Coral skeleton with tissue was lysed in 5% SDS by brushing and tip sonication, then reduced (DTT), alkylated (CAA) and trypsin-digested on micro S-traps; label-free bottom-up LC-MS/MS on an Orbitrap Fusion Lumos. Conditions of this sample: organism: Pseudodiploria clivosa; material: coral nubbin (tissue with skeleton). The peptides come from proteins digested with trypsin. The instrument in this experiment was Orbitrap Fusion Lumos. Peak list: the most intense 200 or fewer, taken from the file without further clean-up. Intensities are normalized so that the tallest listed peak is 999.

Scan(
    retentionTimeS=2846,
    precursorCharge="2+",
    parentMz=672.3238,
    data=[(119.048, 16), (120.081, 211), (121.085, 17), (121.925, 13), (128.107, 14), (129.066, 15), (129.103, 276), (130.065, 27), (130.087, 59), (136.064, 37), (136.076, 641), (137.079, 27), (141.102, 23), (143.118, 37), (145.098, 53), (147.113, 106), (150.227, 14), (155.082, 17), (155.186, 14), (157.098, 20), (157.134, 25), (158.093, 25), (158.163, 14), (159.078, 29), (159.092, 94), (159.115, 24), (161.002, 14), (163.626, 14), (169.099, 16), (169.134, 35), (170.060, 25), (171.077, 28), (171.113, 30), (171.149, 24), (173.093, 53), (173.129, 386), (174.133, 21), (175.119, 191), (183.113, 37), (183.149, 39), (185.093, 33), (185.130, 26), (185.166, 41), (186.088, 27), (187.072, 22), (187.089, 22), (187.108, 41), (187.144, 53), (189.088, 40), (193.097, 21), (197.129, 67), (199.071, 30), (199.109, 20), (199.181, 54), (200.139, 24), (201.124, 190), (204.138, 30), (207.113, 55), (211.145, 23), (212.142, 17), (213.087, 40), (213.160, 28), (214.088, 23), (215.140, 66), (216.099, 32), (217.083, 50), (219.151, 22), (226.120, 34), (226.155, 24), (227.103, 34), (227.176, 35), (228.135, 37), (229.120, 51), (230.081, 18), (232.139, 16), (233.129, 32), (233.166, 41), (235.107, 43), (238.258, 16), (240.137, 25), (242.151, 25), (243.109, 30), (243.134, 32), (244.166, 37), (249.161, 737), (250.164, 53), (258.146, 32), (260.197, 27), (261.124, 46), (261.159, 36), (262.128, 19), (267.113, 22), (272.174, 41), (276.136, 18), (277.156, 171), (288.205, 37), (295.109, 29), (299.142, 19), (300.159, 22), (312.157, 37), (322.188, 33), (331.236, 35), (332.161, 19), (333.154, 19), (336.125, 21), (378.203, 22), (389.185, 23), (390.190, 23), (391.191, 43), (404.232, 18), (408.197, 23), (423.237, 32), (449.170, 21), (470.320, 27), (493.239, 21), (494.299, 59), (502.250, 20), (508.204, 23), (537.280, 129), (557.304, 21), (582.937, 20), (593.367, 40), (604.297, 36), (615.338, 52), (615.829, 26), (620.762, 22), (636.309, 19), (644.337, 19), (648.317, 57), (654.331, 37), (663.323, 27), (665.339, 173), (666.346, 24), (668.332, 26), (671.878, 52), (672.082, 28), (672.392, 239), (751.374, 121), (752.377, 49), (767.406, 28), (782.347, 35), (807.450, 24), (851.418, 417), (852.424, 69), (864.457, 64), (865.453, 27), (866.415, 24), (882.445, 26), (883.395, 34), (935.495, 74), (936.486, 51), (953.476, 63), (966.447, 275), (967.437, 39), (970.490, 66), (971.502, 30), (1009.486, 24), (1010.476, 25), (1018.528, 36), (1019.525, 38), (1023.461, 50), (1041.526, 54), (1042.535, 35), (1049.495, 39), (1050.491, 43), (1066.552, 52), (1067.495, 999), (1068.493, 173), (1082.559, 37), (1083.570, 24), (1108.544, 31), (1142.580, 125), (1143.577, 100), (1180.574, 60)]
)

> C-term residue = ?
Arginine (R)

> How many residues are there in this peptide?
It has 10 residues.

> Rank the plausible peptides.
- YITDWQNTFR, confident

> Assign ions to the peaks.
120.081 -> immonium F; 121.085 -> immonium F 13C; 136.076 -> immonium Y; 137.079 -> immonium Y 13C; 158.093 -> y1-NH3; 159.092 -> immonium W; 175.119 -> y1; 187.144 -> IT-CO internal; 189.088 -> TD-CO internal; 197.129 -> IT-H2O internal; 199.071 -> TD-H2O internal; 215.140 -> IT internal; 216.099 -> NT internal; 217.083 -> TD internal; 243.109 -> QN internal; 249.161 -> a2; 250.164 -> a2 13C; 277.156 -> b2; 322.188 -> y2; 378.203 -> b3; 423.237 -> y3; 537.280 -> y4; 648.317 -> y5-NH3; 663.323 -> precursor-H2O++; 665.339 -> y5; 666.346 -> y5 13C; 851.418 -> y6; 852.424 -> y6 13C; 966.447 -> y7; 1067.495 -> y8; 1068.493 -> y8 13C; 1180.574 -> y9

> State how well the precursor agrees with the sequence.
Referenced to the computed m/z of 672.3226, the error is +1.8 ppm.

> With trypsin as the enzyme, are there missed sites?
None.